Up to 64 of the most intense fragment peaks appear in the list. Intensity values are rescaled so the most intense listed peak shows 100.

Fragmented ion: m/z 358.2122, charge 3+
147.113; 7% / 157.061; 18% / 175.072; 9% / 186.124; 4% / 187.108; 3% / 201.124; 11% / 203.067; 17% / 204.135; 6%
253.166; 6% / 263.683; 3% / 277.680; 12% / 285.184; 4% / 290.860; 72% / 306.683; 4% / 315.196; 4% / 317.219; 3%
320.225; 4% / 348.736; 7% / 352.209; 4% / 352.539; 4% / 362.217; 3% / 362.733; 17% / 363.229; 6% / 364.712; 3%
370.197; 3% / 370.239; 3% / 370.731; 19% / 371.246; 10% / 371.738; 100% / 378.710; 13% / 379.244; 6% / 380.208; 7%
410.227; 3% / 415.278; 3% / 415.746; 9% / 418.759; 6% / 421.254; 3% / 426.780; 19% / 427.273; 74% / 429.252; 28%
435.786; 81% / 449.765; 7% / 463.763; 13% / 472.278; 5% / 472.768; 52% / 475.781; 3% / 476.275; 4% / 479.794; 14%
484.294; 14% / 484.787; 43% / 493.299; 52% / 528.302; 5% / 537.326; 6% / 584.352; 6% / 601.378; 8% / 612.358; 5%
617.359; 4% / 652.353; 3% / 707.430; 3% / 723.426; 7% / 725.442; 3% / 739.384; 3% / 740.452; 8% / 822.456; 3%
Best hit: SDIRQRLGK
Estimated confidence: confident, 99%
Modifications: none; Monoisotopic mass: 1071.6149 Da; Precursor error: -0.1 ppm; Residues the ladder does not order: Q5-R6
Assigned peaks:
147.113; 7% <y1> / 157.061; 18% <n/a> / 175.072; 9% <a2> / 186.124; 4% <y2-H2O> / 187.108; 3% <y2-NH3> / 201.124; 11% <n/a> / 203.067; 17% <b2> / 204.135; 6% <y2>
253.166; 6% <y6+++> / 263.683; 3% <n/a> / 277.680; 12% <n/a> / 285.184; 4% <n/a> / 290.860; 72% <y7+++> / 306.683; 4% <n/a> / 315.196; 4% <n/a> / 317.219; 3% <y3>
320.225; 4% <n/a> / 348.736; 7% <n/a> / 352.209; 4% <p-H2O+++> / 352.539; 4% <p-NH3+++> / 362.217; 3% <n/a> / 362.733; 17% <n/a> / 363.229; 6% <n/a> / 364.712; 3% <n/a>
370.197; 3% <b6-NH3++> / 370.239; 3% <n/a> / 370.731; 19% <y6-NH3++> / 371.246; 10% <n/a> / 371.738; 100% <n/a> / 378.710; 13% <b6++> / 379.244; 6% <y6++> / 380.208; 7% <n/a>
410.227; 3% <n/a> / 415.278; 3% <n/a> / 415.746; 9% <n/a> / 418.759; 6% <n/a> / 421.254; 3% <n/a> / 426.780; 19% <n/a> / 427.273; 74% <y7-NH3++> / 429.252; 28% <n/a>
435.786; 81% <y7++> / 449.765; 7% <n/a> / 463.763; 13% <b8++> / 472.278; 5% <n/a> / 472.768; 52% <n/a> / 475.781; 3% <n/a> / 476.275; 4% <n/a> / 479.794; 14% <n/a>
484.294; 14% <y8-H2O++> / 484.787; 43% <y8-NH3++> / 493.299; 52% <y8++> / 528.302; 5% <n/a> / 537.326; 6% <n/a> / 584.352; 6% <y5-NH3> / 601.378; 8% <y5> / 612.358; 5% <n/a>
617.359; 4% <n/a> / 652.353; 3% <n/a> / 707.430; 3% <n/a> / 723.426; 7% <n/a> / 725.442; 3% <n/a> / 739.384; 3% <b6-NH3> / 740.452; 8% <y6-NH3> / 822.456; 3% <n/a>

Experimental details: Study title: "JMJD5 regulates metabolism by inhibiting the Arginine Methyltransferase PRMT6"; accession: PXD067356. Organisms in this study: Homo sapiens and Mus musculus. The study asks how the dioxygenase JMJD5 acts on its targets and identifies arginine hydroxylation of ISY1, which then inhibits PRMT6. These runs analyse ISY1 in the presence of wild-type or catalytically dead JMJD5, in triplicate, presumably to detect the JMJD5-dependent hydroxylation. PAC digest on HILIC beads (KingFisher) with trypsin; nanoLC on 25 cm Aurora C18 column, 70 min gradient; Orbitrap Fusion Lumos, DIA mode (45 windows). Sample conditions: genotype: JMJD5 catalytically dead mutant. Cleaved with trypsin. The instrument was Orbitrap Fusion Lumos, and the fragmentation method was HCD.